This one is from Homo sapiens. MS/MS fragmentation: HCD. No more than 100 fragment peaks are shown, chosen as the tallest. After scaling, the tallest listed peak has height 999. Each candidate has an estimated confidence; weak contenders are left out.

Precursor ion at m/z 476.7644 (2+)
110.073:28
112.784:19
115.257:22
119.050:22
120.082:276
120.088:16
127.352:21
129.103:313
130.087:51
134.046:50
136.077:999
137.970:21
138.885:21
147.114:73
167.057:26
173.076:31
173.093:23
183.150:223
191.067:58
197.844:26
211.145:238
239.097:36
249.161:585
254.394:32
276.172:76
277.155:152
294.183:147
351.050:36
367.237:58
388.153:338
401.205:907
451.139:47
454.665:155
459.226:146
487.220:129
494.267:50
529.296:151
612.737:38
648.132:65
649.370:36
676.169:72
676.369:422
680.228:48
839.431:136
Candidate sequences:
1. LYFKPIGD (confident)
Mods: none; Theoretical neutral mass: 951.5066 Da; Mass error: +8.1 ppm; Bonds covered: 7 of 7; Order taken from the database: none
Ion assignments:
120.08	immonium F
134.05	y1
136.08	immonium Y
183.15	internal PI-28
191.07	y2
211.15	internal PI
249.16	a2
276.17	internal FK
277.16	b2
401.21	y4
529.30	y5
649.37	b5
676.37	y6
839.43	y7